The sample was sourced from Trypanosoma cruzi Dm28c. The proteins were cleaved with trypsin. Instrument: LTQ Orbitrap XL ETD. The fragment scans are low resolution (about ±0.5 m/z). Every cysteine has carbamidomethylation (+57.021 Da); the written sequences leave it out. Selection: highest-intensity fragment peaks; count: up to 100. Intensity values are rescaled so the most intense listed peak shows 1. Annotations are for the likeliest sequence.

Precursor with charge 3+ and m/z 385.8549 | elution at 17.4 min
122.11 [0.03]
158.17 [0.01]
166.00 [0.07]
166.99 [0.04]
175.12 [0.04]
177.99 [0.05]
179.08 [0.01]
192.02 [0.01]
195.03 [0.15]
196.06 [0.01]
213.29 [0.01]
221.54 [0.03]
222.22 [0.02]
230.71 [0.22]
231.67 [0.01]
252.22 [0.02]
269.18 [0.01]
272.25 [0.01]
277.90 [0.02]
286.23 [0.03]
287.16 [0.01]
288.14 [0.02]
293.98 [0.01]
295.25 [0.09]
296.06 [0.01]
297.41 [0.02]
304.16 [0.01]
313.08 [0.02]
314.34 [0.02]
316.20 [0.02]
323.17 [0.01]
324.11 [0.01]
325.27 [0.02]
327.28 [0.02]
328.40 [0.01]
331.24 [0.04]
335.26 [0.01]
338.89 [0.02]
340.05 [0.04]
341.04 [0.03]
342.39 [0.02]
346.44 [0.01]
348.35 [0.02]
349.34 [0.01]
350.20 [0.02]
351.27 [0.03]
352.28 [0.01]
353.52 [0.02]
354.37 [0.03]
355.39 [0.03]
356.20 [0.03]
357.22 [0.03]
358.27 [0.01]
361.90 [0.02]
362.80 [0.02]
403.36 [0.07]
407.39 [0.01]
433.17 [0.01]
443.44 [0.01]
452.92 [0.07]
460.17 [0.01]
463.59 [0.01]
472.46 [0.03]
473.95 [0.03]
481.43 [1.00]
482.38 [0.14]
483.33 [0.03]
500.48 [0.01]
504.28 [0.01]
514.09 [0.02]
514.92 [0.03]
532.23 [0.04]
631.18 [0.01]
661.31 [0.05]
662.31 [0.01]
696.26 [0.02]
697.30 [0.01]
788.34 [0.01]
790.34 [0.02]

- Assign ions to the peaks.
  175.12	y1
195.03	b2
230.71	y3++
295.25	y4++
331.24	y2
351.27	b4
403.36	y6++
452.92	y7++
481.43	y8++
696.26	b7
697.30	b7 13C

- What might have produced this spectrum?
  GHGVSEEERR, 99%